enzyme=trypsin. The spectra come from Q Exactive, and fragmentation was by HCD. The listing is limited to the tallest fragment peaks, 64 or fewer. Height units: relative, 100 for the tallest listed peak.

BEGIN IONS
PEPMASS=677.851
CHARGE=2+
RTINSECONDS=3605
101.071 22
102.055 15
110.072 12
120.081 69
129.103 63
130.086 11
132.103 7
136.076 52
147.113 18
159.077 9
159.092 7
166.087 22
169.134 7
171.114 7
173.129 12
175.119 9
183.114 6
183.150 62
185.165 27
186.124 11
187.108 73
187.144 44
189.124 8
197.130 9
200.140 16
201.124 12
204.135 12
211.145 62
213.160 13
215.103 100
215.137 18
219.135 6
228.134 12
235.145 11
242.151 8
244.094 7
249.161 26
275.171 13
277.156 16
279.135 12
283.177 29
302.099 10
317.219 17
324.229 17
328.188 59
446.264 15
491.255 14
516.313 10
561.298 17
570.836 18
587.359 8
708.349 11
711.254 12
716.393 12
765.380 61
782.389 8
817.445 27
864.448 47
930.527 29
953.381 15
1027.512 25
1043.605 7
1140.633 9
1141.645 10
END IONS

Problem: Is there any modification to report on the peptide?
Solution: No reportable modification.

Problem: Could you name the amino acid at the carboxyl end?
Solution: It is lysine (K).

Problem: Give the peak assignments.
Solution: 147.113 (y1) | 317.219 (y3) | 446.264 (y4) | 765.380 (y7) | 864.448 (y8) | 1027.512 (y9) | 215.103 (b2) | 328.188 (b3) | 491.255 (b4) | 129.103 (y1-H2O) | 130.086 (y1-NH3) | 187.108 (a2) | 171.114 (GI internal) | 249.161 (LY-CO internal) | 277.156 (LY internal) | 302.099 (DEG internal) | 102.055 (imm(E)) | 120.081 (imm(F)) | 136.076 (imm(Y))

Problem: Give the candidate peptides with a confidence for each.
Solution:
* DVLYVGFDEGIK 98%
Probable second peptide in the scan: LVPLLTEAGAIAGK (2+, m/z 676.91): 204.135 (y2) | 213.160 (b2) | 275.171 (y3) | 516.313 (y6) | 716.393 (y8) | 817.445 (y9) | 930.527 (y10)